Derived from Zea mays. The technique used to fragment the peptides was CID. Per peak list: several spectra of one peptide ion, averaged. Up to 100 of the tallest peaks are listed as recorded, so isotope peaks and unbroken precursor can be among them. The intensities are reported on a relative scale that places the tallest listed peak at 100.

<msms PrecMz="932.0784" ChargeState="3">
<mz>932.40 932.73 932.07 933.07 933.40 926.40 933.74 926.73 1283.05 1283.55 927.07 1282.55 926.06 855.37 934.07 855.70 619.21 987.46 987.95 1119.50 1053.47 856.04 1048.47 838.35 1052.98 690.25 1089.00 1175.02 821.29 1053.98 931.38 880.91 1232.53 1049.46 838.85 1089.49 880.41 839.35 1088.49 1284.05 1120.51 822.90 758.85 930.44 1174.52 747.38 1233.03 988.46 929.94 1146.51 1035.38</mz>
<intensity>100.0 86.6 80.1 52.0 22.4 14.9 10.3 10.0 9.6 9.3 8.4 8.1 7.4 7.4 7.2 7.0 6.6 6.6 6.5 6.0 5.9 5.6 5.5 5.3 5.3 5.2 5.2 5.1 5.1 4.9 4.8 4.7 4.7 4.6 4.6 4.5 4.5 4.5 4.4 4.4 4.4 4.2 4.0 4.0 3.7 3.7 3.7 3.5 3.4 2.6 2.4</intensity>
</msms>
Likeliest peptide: TETDGDAMDVDKPSNVADGEAELGTEK
Certainty: 0.90
PTMs: none
Formula: C112H180N30O51S
Share of listed intensity explained: 91%
Residues whose order the peaks leave open: T1-E2, T3-D4, G5-D6, P13-V16, D18-E20, A21-K27
Ion assignments:
b(6): 619.21
b(7): 690.25
y(7): 747.38
y(15)^2: 758.85
b(8): 821.29
y(16)^2: 822.90
b(16)^2: 838.35
b(16)^2 M+1: 838.85
b(16)^2 M+2: 839.35
y(25)^3: 855.37
y(25)^3 M+1: 855.70
y(25)^3 M+2: 856.04
y(17)^2: 880.41
y(17)^2 M+1: 880.91
p-18^3: 926.06
p-17^3: 926.40
p-17^3 M+1: 926.73
p-17^3 M+2: 927.07
y(18)^2: 929.94
y(18)^2 M+1: 930.44
p^3: 932.07
p^3 M+1: 932.40
p^3 M+2: 932.73
p^3 M+3: 933.07
y(19)^2: 987.46
y(19)^2 M+1: 987.95
y(19)^2 M+2: 988.46
b(10): 1035.38
y(10): 1048.47
y(10) M+1: 1049.46
y(20)^2: 1052.98
y(20)^2 M+1: 1053.47
y(20)^2 M+2: 1053.98
y(21)^2: 1088.49
y(21)^2 M+1: 1089.00
y(21)^2 M+2: 1089.49
y(11): 1119.50
y(11) M+1: 1120.51
y(23)^2: 1174.52
y(23)^2 M+1: 1175.02
y(25)^2: 1282.55
y(25)^2 M+1: 1283.05
y(25)^2 M+2: 1283.55
y(25)^2 M+3: 1284.05